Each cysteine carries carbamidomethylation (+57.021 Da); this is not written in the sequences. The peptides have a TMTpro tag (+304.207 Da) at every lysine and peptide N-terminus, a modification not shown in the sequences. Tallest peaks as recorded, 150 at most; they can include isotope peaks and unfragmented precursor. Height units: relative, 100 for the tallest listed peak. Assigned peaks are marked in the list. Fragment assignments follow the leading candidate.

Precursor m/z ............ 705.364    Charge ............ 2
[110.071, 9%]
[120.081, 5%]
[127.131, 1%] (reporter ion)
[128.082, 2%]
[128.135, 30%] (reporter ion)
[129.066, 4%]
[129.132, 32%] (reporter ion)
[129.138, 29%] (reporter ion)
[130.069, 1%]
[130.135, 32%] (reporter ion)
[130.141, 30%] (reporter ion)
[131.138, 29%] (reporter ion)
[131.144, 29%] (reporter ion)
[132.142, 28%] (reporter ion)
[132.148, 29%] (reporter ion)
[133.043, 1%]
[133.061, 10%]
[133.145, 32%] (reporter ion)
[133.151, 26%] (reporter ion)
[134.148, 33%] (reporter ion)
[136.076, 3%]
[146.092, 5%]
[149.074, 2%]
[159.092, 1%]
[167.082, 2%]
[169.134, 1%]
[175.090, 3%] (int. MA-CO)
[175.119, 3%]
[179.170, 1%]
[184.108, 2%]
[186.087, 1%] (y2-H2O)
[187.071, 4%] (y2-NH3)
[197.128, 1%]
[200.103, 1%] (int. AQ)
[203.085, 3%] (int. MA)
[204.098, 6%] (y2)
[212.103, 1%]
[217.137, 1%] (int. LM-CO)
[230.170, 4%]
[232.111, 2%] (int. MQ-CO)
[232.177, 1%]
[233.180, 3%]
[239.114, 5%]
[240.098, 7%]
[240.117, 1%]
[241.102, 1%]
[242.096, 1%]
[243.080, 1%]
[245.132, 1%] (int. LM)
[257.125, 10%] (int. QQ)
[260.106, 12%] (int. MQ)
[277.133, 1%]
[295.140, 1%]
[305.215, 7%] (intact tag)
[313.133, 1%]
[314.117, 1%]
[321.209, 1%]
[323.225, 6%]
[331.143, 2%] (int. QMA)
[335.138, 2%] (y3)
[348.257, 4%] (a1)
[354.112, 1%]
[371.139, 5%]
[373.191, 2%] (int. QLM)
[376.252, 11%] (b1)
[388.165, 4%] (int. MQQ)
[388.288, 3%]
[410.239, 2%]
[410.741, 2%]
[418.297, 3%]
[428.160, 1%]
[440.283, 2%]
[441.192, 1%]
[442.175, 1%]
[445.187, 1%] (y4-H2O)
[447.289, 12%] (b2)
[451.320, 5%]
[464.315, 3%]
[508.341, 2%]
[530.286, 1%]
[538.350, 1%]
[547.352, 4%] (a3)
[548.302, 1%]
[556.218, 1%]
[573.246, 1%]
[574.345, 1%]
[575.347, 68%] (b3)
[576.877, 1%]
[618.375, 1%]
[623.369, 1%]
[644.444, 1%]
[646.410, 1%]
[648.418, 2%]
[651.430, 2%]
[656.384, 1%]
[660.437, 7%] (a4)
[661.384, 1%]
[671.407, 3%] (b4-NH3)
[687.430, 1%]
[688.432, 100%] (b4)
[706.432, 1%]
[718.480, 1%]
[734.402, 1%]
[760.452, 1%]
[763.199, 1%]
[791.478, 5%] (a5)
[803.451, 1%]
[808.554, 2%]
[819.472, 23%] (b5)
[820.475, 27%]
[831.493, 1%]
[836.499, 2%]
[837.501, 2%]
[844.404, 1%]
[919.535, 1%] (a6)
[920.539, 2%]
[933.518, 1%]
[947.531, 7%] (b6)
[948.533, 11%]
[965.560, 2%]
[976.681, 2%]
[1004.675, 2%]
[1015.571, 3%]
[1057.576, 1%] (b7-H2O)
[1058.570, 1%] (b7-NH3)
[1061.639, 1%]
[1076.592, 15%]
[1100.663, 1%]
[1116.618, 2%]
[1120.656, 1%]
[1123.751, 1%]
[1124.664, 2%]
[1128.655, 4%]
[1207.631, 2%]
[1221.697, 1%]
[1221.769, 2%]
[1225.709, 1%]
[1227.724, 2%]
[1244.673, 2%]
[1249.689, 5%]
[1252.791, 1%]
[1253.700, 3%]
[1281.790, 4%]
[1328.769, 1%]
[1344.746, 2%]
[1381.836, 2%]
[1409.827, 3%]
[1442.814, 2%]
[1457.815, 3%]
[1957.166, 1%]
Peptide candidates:
  AAQLMQQMAN (99%)
PTMs: only the fixed ones | Chemical formula: C52[13C]7H101N15[15N]2O18S2 | Calculated mass: 1408.7127 Da | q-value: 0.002 | Organism: Rattus norvegicus | Termini: one end was not made by the enzyme

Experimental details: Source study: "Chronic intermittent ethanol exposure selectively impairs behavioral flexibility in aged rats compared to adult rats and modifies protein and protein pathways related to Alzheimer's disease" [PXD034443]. Taxonomy: Rattus norvegicus. Conditions of this sample: material: hippocampus; time: aged (70 weeks old at start); tmt mix: ethanol gavage and water gavage rats; fraction: 6. enzyme=trypsin. Mass spectrometer used: Q Exactive HF.